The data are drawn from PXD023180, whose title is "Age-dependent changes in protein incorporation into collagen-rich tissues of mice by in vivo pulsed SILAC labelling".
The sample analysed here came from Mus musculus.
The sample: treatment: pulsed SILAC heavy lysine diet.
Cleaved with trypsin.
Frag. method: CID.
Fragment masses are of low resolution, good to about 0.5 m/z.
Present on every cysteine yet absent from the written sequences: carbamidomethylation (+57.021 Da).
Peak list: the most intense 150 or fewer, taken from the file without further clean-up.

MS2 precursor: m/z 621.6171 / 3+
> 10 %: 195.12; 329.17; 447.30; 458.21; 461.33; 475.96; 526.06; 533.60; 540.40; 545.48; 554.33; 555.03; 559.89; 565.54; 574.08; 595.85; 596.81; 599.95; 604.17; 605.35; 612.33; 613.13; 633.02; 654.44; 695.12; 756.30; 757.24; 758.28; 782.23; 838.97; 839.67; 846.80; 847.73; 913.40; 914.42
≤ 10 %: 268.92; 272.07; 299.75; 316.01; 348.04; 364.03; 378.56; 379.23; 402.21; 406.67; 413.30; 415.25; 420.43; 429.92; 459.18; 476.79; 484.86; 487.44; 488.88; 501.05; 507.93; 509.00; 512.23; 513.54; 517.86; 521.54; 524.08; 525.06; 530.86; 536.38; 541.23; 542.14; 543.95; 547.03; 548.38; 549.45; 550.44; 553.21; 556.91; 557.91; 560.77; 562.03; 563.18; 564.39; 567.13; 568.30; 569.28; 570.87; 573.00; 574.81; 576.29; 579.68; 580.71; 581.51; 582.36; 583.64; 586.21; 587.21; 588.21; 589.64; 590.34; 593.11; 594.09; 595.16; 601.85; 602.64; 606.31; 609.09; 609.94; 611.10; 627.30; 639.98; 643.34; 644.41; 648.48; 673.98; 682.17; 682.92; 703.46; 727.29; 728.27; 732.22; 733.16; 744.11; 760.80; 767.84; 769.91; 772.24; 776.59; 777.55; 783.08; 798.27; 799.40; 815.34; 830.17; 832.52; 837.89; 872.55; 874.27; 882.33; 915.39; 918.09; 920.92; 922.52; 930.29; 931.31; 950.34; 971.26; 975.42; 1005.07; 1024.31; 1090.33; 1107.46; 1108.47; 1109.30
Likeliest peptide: GEP(+15.99)GVRGEDGHP(+15.99)GQEGPR, 75%; alternatively another sequence or form, 25%
Fragment matches:
329.17,y3+
447.30,y8++
458.21,y4+
475.96,y9++
533.60,y10++
545.48,b11-H2O++
554.33,b11++
559.89,y16+++
586.21,y5+
612.33,b6+
643.34,y6+
644.41,y6+ isotope
756.30,y7+
757.24,y7+ isotope
767.84,b15++
782.23,y15++
798.27,b8+
799.40,b8+ isotope
838.97,y16++
913.40,b9+
914.42,b9+ isotope
950.34,y9+
1107.46,b11+
1108.47,b11+ isotope